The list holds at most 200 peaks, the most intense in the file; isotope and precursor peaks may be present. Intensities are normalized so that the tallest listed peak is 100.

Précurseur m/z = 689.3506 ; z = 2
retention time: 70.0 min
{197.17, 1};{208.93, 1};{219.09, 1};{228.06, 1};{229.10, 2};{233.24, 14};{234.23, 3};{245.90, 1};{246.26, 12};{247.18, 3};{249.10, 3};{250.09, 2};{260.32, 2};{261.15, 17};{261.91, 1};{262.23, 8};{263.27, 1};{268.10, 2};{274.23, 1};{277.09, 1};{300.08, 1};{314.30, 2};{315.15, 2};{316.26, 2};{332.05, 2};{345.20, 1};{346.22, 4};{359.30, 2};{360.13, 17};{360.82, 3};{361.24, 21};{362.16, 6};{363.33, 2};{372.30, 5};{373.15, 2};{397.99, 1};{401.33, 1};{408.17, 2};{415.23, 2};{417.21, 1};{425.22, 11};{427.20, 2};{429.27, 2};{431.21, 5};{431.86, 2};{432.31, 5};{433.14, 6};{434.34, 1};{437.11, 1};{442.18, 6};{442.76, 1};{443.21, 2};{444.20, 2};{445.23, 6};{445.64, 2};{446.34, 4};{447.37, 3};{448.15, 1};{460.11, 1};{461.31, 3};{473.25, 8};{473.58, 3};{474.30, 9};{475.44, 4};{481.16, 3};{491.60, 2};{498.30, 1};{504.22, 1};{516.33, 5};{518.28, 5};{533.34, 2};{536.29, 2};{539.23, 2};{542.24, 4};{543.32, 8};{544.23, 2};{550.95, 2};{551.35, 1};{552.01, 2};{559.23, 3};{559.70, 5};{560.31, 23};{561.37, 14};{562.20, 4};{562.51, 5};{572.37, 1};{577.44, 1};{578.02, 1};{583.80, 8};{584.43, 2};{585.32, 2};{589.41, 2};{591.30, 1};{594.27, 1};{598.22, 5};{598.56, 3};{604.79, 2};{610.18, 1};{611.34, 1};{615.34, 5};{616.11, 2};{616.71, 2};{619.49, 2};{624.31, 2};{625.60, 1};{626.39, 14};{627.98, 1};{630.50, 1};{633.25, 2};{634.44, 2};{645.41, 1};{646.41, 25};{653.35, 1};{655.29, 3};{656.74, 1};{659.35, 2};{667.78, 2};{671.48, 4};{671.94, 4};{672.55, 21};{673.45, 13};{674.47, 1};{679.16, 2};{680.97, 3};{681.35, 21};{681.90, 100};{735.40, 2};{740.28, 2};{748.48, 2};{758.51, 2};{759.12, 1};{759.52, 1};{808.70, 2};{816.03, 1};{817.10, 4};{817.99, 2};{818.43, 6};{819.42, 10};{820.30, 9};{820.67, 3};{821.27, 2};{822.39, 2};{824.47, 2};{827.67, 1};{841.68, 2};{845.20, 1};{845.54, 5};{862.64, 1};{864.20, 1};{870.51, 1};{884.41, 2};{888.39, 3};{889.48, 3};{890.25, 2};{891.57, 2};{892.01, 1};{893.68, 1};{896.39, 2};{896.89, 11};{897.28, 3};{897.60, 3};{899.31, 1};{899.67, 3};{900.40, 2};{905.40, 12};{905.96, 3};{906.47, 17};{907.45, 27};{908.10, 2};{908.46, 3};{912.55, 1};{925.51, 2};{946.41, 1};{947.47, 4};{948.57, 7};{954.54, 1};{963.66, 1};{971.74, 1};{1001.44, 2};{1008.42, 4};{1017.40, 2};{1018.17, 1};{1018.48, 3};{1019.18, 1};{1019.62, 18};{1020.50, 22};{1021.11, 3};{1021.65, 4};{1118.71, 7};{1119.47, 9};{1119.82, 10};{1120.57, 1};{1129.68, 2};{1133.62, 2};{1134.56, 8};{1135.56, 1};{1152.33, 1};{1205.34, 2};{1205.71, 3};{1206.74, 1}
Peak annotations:
m/z 229.10: y(2)-NH3
m/z 233.24: a(2)
m/z 246.26: y(2)
m/z 261.15: b(2)
m/z 360.13: b(3)
m/z 361.24: y(3)
m/z 362.16: y(3) M+1
m/z 432.31: y(4)
m/z 473.25: b(4)
m/z 543.32: y(5)-NH3 or b(5)-NH3
m/z 560.31: y(5) or b(5)
m/z 888.39: y(8)-NH3
m/z 905.40: y(8)
m/z 1001.44: y(9)-NH3
m/z 1018.48: y(9)
Candidate: FIVLSEEQADAR
Assignment confidence: near certain
PTMs: none | Precursor error: -5.0 ppm | Intensity explained: 17% | Cleavages seen: 6 of 11 | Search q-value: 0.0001 | Source protein: Annexin (AB1Y20_001796, A0AB34KEK0) | Position in protein: 500-511 | Residues the ladder does not order: F1-I2, S5-Q8, A11-R12

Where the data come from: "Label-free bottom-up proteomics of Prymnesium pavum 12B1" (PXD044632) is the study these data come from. The specimen is from Prymnesium parvum. Lyophilized cells lysed in urea/SDS buffer, sonicated, reduced (DTT), alkylated (IAA), trypsin digested; nanoLC C18 (150 mm) 183-min gradient, Orbitrap Fusion positive mode, data-dependent HCD with ion-trap MS2. Conditions of this sample: strain: 12B1; material: lyophilized cell pellet; extract: tryptic peptides (urea/SDS lysate). Digestion: trypsin. Spectra were recorded on Orbitrap Fusion using CID fragmentation. The fragment scans are low resolution (about ±0.5 m/z).